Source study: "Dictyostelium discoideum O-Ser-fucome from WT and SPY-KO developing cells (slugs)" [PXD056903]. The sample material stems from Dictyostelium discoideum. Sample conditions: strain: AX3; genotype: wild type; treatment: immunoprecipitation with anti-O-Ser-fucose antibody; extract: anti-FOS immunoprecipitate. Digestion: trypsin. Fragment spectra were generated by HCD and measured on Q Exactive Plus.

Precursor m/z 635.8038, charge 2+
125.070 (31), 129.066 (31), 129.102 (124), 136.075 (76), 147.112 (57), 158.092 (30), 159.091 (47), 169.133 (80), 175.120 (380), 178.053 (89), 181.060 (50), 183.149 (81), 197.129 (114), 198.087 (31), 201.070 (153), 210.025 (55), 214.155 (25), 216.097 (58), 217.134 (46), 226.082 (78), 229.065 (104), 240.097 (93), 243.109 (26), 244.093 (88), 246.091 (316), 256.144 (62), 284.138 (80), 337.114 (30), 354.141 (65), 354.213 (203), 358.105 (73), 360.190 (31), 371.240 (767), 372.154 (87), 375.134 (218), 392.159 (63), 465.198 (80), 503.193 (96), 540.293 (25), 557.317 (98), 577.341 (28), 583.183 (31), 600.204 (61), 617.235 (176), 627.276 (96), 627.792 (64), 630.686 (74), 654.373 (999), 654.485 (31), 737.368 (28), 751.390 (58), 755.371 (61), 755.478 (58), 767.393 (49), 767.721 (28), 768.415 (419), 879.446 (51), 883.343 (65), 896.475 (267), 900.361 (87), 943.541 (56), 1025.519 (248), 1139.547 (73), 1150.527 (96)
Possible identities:
1. MNEQNPWPVR | 99%
Modified residues: none; Precursor error: +0.5 ppm; Cleavages seen: 7 of 9; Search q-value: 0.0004; Measured neutral mass: 1269.593 Da; Order not fixed by the main ion series: M1-N2, P8-V9
Peak assignments: 158.092 y1-NH3; 159.091 Imm-W; 169.133 internal PV-CO; 175.120 y1; 197.129 internal PV; 216.097 internal NE-CO; 226.082 internal NE-H2O; 229.065 b2-NH3; 243.109 internal QN; 244.093 internal NE; 246.091 b2; 256.144 internal PW-CO; 284.138 internal PW; 354.141 internal NEQ-H2O; 354.213 y3-NH3; 358.105 b3-NH3; 371.240 y3; 372.154 internal NEQ; 375.134 b3; 503.193 b4; 540.293 y4-NH3; 557.317 y4; 600.204 b5-NH3; 617.235 b5; 654.373 y5; 751.390 y6-NH3; 768.415 y6; 879.446 y7-NH3; 883.343 b7-NH3; 896.475 y7; 900.361 b7; 1025.519 y8